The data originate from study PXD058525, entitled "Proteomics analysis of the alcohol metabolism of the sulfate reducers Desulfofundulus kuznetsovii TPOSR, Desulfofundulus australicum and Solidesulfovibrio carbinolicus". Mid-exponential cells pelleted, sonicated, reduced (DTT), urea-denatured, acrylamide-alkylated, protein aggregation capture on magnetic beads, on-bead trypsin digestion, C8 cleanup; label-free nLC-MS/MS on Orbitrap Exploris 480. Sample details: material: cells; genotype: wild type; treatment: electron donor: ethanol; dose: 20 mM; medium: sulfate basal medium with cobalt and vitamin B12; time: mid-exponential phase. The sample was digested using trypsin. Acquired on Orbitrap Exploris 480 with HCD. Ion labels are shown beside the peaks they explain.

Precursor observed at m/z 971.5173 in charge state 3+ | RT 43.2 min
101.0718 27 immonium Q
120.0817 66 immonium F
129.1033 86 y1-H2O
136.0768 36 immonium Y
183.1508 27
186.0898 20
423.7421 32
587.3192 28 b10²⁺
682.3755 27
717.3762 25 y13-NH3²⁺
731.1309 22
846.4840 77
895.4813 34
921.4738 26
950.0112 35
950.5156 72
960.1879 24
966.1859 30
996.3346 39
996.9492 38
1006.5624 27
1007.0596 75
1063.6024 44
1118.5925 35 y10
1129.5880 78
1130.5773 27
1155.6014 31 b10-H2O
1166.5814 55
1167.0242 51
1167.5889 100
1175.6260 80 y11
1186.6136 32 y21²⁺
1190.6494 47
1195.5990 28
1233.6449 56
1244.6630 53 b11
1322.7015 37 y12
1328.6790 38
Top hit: LDLAQYRELAAFAQFGSDLDKATQLK
Estimated confidence: 60%
Other candidates: other 40%
Precursor neutral mass: 2911.530 Da